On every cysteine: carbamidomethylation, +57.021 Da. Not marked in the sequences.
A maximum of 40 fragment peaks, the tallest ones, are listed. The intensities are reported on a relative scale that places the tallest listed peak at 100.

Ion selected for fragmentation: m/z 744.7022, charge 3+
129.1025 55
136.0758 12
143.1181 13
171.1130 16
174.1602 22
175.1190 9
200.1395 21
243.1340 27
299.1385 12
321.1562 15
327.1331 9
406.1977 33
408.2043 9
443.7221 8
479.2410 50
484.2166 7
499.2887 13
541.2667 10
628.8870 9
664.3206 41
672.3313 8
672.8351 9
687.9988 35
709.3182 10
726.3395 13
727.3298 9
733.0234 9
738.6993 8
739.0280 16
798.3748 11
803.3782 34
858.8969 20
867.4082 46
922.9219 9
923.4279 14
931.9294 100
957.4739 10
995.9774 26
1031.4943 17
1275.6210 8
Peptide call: GLAKEQDFASIDAAPEERER
Estimated confidence: 0.99
Mods: none
Molecular formula: C94H150N28O35
Mass error: +1.3 ppm
Share of listed intensity explained: 68%
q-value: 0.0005
Measured neutral mass: 2231.085 Da
Explained peaks:
143.1181: a2
171.1130: b2
175.1190: y1
200.1395: AK internal
408.2043: y6^2
443.7221: y7^2
479.2410: y8^2
499.2887: b5
664.3206: y17^3
672.3313: y12^2
672.8351: y12^2 isotope
687.9988: y18^3
738.6993: precursor-18^3
739.0280: precursor-17^3
798.3748: y6-17
803.3782: y14^2
858.8969: y15-17^2
867.4082: y15^2
922.9219: y16-18^2
923.4279: y16-18^2 isotope
931.9294: y16^2
957.4739: y8
995.9774: y17^2
1031.4943: y18^2
1275.6210: b12

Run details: Sample conditions: organism: Lactiplantibacillus plantarum; strain: PCM 2675; material: extracellular vesicles; medium: MRS agar. The proteins were cleaved with trypsin. MS/MS acquired on Q Exactive HF.